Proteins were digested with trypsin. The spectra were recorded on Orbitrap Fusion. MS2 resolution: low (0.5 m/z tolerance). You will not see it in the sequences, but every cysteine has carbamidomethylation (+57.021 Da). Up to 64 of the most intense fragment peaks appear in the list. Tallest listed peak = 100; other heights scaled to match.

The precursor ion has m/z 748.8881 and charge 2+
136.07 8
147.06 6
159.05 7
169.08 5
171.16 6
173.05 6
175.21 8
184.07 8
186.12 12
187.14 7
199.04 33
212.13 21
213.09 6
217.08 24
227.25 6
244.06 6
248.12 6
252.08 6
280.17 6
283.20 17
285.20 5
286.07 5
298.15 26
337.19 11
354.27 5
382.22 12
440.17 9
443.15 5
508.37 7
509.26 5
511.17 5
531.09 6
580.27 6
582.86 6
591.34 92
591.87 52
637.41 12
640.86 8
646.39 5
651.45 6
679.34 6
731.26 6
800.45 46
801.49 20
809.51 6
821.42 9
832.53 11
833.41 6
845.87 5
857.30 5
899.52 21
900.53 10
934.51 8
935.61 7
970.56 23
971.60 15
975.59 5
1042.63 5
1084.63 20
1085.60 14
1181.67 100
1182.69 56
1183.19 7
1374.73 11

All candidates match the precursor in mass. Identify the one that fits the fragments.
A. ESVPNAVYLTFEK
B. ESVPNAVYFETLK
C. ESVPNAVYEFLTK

The answer is C.

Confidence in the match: secure, 99%
Matched peaks: y1 147.06, y2 248.12, y4 508.37, y5 637.41, y6 800.45, y7 899.52, y8 970.56, y9 1084.63, y10 1181.67, y10++ 591.34, y11++ 640.86, b2 217.08, b2-H2O 199.04, b3-H2O 298.15, b6-H2O 580.27, b7-H2O 679.34, a8 832.53, immonium Y 136.07, y6 iso1 801.49, y7 iso1 900.53, y8 iso1 971.60, y9 iso1 1085.60, y10 iso1 1182.69